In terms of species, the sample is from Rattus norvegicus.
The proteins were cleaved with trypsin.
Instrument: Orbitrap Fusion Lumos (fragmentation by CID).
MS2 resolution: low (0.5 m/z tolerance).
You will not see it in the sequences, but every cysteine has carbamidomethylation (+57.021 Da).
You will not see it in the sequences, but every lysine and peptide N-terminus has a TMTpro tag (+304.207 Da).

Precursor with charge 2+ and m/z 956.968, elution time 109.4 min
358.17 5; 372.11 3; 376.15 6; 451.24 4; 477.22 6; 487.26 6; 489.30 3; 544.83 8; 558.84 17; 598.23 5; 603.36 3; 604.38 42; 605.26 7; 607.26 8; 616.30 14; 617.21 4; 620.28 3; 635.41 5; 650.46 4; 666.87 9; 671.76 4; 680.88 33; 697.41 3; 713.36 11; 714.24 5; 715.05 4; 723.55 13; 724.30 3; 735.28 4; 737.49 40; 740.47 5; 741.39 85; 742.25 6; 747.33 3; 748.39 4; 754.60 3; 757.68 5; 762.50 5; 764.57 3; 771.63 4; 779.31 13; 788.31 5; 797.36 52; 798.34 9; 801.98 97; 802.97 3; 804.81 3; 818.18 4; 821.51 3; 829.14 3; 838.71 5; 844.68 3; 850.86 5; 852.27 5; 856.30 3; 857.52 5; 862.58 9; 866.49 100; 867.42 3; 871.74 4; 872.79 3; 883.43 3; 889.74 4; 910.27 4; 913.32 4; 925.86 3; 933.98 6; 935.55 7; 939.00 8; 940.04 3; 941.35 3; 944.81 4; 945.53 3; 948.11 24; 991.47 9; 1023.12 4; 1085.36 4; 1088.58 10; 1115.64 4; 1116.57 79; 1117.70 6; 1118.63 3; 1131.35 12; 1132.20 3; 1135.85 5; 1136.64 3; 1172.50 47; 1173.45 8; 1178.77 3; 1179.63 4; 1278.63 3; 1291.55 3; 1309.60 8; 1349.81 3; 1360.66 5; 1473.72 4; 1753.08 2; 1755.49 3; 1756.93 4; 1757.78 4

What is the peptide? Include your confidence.
ALDHPDYPFLEEY
Reliability: firm

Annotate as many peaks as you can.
[(376.15, "b1"), (489.30, "b2"), (558.84, "b7^2+"), (604.38, "b3"), (605.26, "b3 M+1"), (607.26, "b8^2+"), (680.88, "b9^2+"), (723.55, "b4-H2O"), (737.49, "b10^2+"), (741.39, "b4"), (742.25, "b4 M+1"), (779.31, "y6-H2O"), (797.36, "y6"), (798.34, "y6 M+1"), (801.98, "b11^2+"), (866.49, "b12^2+"), (935.55, "b6-H2O"), (948.11, "parent-H2O^2+"), (1088.58, "a7"), (1116.57, "b7"), (1117.70, "b7 M+1"), (1172.50, "y9"), (1173.45, "y9 M+1"), (1291.55, "y10-H2O"), (1309.60, "y10"), (1360.66, "b9"), (1473.72, "b10")]

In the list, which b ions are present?
b1, b2, b3, b4, b7, b8, b9, b10, b11 and b12.

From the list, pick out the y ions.
y6, y9 and y10.

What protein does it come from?
Aldo-keto reductase family 1 member C15 (Akr1c15, D3ZF77), residues 312 to 324; number of other genes with the same peptide: 1.